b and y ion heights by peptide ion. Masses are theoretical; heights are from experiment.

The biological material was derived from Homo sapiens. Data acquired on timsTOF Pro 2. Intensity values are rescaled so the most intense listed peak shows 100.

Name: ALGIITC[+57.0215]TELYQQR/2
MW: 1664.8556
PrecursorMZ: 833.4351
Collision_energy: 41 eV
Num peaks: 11
242.1499 100 b3
355.2340 93 b4
431.2361 88 y3
468.3181 62 b5
594.2994 87 y4
707.3835 91 y5
836.4261 70 y6
959.4866 57 b9
1072.5707 77 b10
1097.5044 46 y8
1198.5521 63 y9

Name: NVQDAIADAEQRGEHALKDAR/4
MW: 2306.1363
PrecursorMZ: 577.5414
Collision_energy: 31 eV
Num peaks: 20
246.1561 88 y2
337.2032 62 y6++
361.1830 69 y3
457.2041 39 b4
489.2780 58 y4
528.2413 92 b5
576.8152 42 y10++
602.3621 32 y5
640.8445 100 y11++
656.3180 77 b12++
673.3992 6 y6
705.3658 94 y12++
740.8844 74 y13++
798.3979 54 y14++
810.4581 5 y7
833.9164 66 y15++
890.4584 62 y16++
925.9770 6 y17++
939.5007 54 y8
983.4905 47 y18++

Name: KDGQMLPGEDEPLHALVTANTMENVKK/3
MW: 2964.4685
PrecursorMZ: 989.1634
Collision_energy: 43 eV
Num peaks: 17
560.2497 79 b5
673.3338 65 b6
774.3616 91 b14++
809.8801 97 b15++
849.4499 56 y7
866.4222 89 b16++
883.4851 84 y16++
915.9564 100 b17++
948.0064 73 y17++
956.4506 36 b9
1034.5299 47 y9
1109.5441 52 b21++
1147.0782 39 y21++
1203.6204 45 y22++
1234.6460 71 y11
1296.6071 47 b24++
1418.7672 39 y13

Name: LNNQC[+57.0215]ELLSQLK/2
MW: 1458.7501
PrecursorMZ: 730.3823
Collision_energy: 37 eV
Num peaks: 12
228.1343 50 b2
342.1772 65 b3
470.2358 50 b4
475.2875 100 y4
701.4556 52 y6
759.3090 29 b6
830.4982 18 y7
872.3931 40 b7
985.4772 21 b8
990.5289 45 y8
1118.5874 5 y9
1232.6304 32 y10

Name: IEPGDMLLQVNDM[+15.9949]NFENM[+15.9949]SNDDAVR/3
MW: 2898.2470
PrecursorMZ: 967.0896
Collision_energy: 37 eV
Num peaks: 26
274.1874 66 y2
345.2245 49 y3
460.2514 45 y4
512.2351 54 b5
519.2195 74 y9++
575.2784 30 y5
643.2756 58 b6
657.2750 45 y11++
689.3213 100 y6
714.2964 76 y12++
756.3597 47 b7
776.3533 49 y7
787.8141 38 y13++
845.3276 47 y14++
869.4437 33 b8
902.3491 56 y15++
923.3887 44 y8
951.8833 60 y16++
997.5023 47 b9
1015.9125 45 y17++
1037.4316 29 y9
1072.4546 57 y18++
1096.5707 55 b10
1166.4742 43 y10
1313.5408 21 y11
1329.0675 22 y23++

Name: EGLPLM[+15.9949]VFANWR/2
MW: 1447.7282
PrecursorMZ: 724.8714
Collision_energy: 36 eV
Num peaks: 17
300.1554 23 b3
361.1983 31 y2
397.2082 15 b4
475.2412 54 y3
510.2922 15 b5
546.2783 37 y4
657.3276 61 b6
693.3467 100 y5
756.3961 4 b7
792.4152 79 y6
903.4645 9 b8
939.4506 35 y7
974.5016 6 b9
1052.5345 20 y8
1088.5444 9 b10
1149.5874 24 y9
1262.6714 11 y10

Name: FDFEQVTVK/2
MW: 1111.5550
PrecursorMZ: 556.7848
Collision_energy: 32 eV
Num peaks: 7
263.1026 100 b2
446.2973 31 y4
574.3559 31 y5
667.2722 21 b5
703.3985 69 y6
850.4669 21 y7
965.4938 36 y8

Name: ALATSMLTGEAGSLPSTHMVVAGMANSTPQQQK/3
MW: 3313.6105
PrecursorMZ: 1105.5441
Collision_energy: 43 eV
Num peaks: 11
628.3413 86 y5
688.3698 45 b7
789.4175 72 b8
795.3923 21 y15++
1001.5010 38 y9
1006.4880 80 y19++
1103.5402 40 b12
1106.5461 100 y21++
1135.0568 58 y22++
1263.6074 85 y25++
1303.6562 6 b14

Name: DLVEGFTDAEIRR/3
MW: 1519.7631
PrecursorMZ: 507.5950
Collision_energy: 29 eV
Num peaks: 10
322.6956 21 y5++
328.1867 26 b3
380.2090 15 y6++
504.2671 22 y8++
532.7778 100 y9++
597.2991 81 y10++
644.3839 25 y5
646.8333 47 y11++
703.3754 16 y12++
1007.5269 17 y8

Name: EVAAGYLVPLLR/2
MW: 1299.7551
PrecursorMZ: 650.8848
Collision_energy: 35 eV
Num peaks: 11
300.1554 33 b3
401.2871 54 y3
498.3398 62 y4
591.2773 32 b6
597.4083 43 y5
710.4923 100 y6
803.4298 38 b8
873.5557 42 y7
930.5771 38 y8
1001.6143 32 y9
1072.6514 20 y10

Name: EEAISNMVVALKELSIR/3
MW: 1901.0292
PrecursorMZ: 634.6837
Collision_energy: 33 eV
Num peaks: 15
288.2030 35 y2
330.1296 37 b3
373.2320 39 y6++
375.2350 26 y3
465.2926 100 y8++
488.3191 14 y4
564.3610 52 y10++
617.3617 20 y5
629.8812 35 y11++
730.4187 78 y13++
745.4567 14 y6
786.9608 32 y14++
822.4793 44 y15++
929.5778 16 y8
1028.6462 10 y9

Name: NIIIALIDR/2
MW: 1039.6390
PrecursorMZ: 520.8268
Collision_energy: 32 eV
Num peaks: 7
290.1459 27 y2
341.2183 26 b3
403.2299 53 y3
516.3140 25 y4
587.3511 56 y5
700.4352 96 y6
813.5193 100 y7